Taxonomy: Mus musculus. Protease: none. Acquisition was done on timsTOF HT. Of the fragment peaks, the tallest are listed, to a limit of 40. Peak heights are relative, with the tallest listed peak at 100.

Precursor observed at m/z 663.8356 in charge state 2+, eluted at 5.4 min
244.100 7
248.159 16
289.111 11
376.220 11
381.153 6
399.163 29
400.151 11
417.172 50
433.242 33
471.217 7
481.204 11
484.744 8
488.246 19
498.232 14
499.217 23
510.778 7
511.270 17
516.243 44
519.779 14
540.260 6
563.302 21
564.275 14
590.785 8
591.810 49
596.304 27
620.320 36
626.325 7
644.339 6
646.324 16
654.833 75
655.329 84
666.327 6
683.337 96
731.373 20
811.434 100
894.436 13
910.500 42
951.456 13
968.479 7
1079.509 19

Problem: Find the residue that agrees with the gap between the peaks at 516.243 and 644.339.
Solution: That is a gap of 128.096, so it matches lysine (K) (residue mass 128.095).

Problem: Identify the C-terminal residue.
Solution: It is lysine (K).

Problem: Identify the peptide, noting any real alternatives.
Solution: SGGSQVKSYGQTK [very strong, 99%]

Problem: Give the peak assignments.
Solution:
* 248.159 = y2
* 376.220 = y3
* 433.242 = y4
* 596.304 = y5
* 683.337 = y6
* 811.434 = y7
* 910.500 = y8
* 519.779 = y9^2
* 563.302 = y10^2
* 591.810 = y11^2
* 620.320 = y12^2
* 289.111 = b4
* 417.172 = b5
* 516.243 = b6
* 644.339 = b7
* 731.373 = b8
* 894.436 = b9
* 951.456 = b10
* 1079.509 = b11
* 540.260 = b11^2
* 590.785 = b12^2
* 510.778 = y9-18^2
* 511.270 = y9-17^2
* 399.163 = b5-18
* 400.151 = b5-17
* 498.232 = b6-18
* 499.217 = b6-17
* 626.325 = b7-18
* 488.246 = a6
* 654.833 = precursor-18^2
* 655.329 = precursor-17^2

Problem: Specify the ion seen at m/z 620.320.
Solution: The peak at m/z 620.320 is y12^2: the last 12 residues (GGSQVKSYGQTK), charge 2+.

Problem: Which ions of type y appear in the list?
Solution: y2, y3, y4, y5, y6, y7, y8, y9, y10, y11 and y12.

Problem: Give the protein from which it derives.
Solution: Svs2 protein (Semg1, Q3B802), residues 207 to 219 (other genes whose proteins hold it: 1).

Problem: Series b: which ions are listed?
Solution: b4, b5, b6, b7, b8, b9, b10, b11 and b12.